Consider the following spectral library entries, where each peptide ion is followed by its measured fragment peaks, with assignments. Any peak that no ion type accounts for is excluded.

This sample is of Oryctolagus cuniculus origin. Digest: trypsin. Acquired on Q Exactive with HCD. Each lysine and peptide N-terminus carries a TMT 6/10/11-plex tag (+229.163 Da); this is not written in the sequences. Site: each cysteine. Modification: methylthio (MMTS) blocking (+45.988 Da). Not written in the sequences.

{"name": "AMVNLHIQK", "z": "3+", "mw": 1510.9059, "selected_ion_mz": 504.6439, "peaks": [[104.053, 1.6, "imm. M"], [110.072, 100.0, "imm. H"], [223.155, 7.4, "LH-CO internal"], [230.170, 17.5, "tag ion"], [251.150, 4.7, "LH internal"], [301.208, 6.0, "b1"], [376.276, 14.7, "y1"], [377.743, 2.0, "y4 2+"], [404.251, 1.9, "a2"], [432.248, 10.8, "b2"], [448.254, 1.9, "b6 2+"], [487.306, 5.8, "y2-NH3"], [531.315, 12.0, "b3"], [600.397, 1.7, "y3-NH3"], [617.363, 3.5, "a4"], [617.417, 20.6, "y3"], [645.359, 42.4, "b4"], [730.449, 7.6, "a5"], [754.476, 4.1, "y4"], [758.442, 20.8, "b5"]]}
Probability: 99%

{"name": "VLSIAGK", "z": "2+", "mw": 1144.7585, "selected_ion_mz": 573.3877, "peaks": [[230.170, 100.0, "tag ion"], [301.243, 26.5, "a1"], [329.238, 39.1, "b1"], [376.275, 24.9, "y1"], [433.296, 18.0, "y2"], [442.322, 17.3, "b2"], [504.334, 26.8, "y3"], [529.354, 13.9, "b3"], [704.447, 20.1, "y5"], [713.474, 9.6, "b5"], [817.532, 25.9, "y6"]]}
Probability: 98%

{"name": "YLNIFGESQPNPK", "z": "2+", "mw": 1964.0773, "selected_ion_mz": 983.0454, "peaks": [[230.170, 96.2, "tag ion"], [365.238, 18.0, "a1"], [393.234, 38.8, "b1"], [473.328, 100.0, "y2"], [506.317, 28.1, "b2"], [620.359, 55.1, "b3"], [684.421, 44.3, "y4"], [733.443, 22.3, "b4"]]}
Probability: 99%

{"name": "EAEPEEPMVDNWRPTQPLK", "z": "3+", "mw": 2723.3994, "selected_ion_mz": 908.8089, "peaks": [[102.055, 9.9, "imm. E"], [159.092, 15.4, "imm. W"], [199.107, 13.3, "PT internal"], [201.087, 13.3, "AE internal"], [227.103, 22.7, "EP internal"], [229.101, 10.5, "PM internal"], [230.170, 100.0, "tag ion"], [328.168, 7.0, "PMV internal"], [331.218, 32.7, "a1"], [356.144, 23.2, "EPE internal"], [359.212, 56.5, "b1"], [376.276, 41.0, "y1"], [402.255, 21.0, "a2"], [430.249, 49.2, "b2"], [443.194, 6.4, "PMVD internal"], [526.325, 5.9, "y7-NH3 2+"], [531.298, 35.3, "a3"], [559.292, 99.1, "b3"], [586.412, 52.2, "y3"], [627.878, 6.1, "y8 2+"], [684.900, 42.2, "y9 2+"], [697.443, 6.0, "y4-NH3"], [714.472, 9.2, "y4"], [785.388, 26.0, "b5"], [815.520, 5.7, "y5"], [886.433, 13.1, "a6"], [905.994, 31.4, "y13 2+"], [912.568, 33.2, "y6"], [914.429, 45.2, "b6"], [970.515, 10.6, "y14 2+"], [1051.644, 7.7, "y7-NH3"], [1075.046, 6.8, "y16-NH3 2+"], [1083.558, 37.1, "y16 2+"], [1368.796, 8.0, "y9"], [1369.791, 8.8, "y9 isotope"]]}
Probability: 99%